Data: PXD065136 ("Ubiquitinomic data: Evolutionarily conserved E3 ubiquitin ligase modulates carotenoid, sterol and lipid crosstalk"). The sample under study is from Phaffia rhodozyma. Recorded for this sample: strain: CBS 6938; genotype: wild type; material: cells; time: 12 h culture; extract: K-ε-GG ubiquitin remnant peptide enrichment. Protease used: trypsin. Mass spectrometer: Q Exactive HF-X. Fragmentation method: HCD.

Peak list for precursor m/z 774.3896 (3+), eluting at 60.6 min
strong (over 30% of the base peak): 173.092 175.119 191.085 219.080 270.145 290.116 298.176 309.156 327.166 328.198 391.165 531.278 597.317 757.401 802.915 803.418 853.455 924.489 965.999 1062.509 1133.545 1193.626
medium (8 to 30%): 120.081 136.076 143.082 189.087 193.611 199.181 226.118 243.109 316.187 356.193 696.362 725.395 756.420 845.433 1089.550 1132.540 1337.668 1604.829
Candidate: SMATPGATPGIFTGGTK(gg)TPSAEK - 0.85; else SMATPGATPGIFTGGTKTPSAEK(gg) - 0.05
Too few site-determining ions to place the modification firmly.
Mods: a diglycine remnant of ubiquitin on K17 | Chemical formula: C99H161N27O35S | Calculated mass: 2320.1369 Da | Intensity explained: 42% | Bond coverage: 7 of 22 | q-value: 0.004 | From protein: Ph domain protein (A0A0F7SI44) | Measured neutral mass: 2320.147 Da | Peptide ends: one end was not made by the enzyme | Residues the ladder does not order: S1-M2, P5-T8, P9-I11, F12-T13, G14-T18, P19-K23
Peaks accounted for for the first candidate:
- 531.278: y5
- 1089.550: y10
- 1337.668: y12
- 1604.829: y15
- 802.915: y15++
- 965.999: y19++
- 219.080: b2
- 290.116: b3
- 391.165: b4
- 191.085: a2
- 226.118: internal PGA
- 270.145: internal ATP
- 327.166: internal ATPG
- 120.081: Imm-F
- 803.418: y15++ iso1